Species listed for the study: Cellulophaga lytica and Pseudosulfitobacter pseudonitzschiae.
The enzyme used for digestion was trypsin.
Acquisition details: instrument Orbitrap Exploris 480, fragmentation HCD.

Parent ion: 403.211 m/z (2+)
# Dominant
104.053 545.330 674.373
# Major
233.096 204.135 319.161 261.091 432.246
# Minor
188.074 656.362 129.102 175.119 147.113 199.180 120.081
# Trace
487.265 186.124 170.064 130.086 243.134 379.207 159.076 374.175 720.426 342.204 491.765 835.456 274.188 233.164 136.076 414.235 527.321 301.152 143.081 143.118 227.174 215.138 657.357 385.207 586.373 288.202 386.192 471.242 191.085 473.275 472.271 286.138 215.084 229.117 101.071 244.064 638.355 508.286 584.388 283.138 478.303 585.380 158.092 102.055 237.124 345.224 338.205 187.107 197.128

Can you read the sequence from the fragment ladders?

The precursor is at m/z 403.211, its charge is 2+, and its neutral mass is 804.407 Da.

The y ladder begins at 19.018 (water plus a proton) and is read from the C-terminus:
y1 147.113: +128.095 = K
y2 204.135: +57.022 = G
y3 319.161: +115.026 = D
y4 432.246: +113.085 = L/I
y5 545.330: +113.084 = L/I
y6 674.373: +129.043 = E
Last y ion to MH+: 131.04 = M

b ions, from the N-terminus, starting at a proton (1.007):
b2 261.091: +260.084 = a gap that may be E + M (this step gives no order)
b3 374.175: +113.084 = L/I

The matched sequence, MELLDGK, has a theoretical mass of 804.405 Da. The ladders do not distinguish L from I.

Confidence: firm, 99%
Labelled peaks:
* 147.113 = y1
* 204.135 = y2
* 319.161 = y3
* 432.246 = y4
* 545.330 = y5
* 674.373 = y6
* 261.091 = b2
* 374.175 = b3
* 129.102 = y1-H2O
* 130.086 = y1-NH3
* 186.124 = y2-H2O
* 187.107 = y2-NH3
* 301.152 = y3-H2O
* 414.235 = y4-H2O
* 527.321 = y5-H2O
* 656.362 = y6-H2O
* 233.096 = a2
* 199.180 = int LL-CO
* 215.138 = int EL-CO
* 227.174 = int LL
* 229.117 = int LD
* 243.134 = int EL
* 286.138 = int LDG
* 342.204 = int LLD
* 471.242 = int ELLD
* 102.055 = immonium E
* 104.053 = immonium M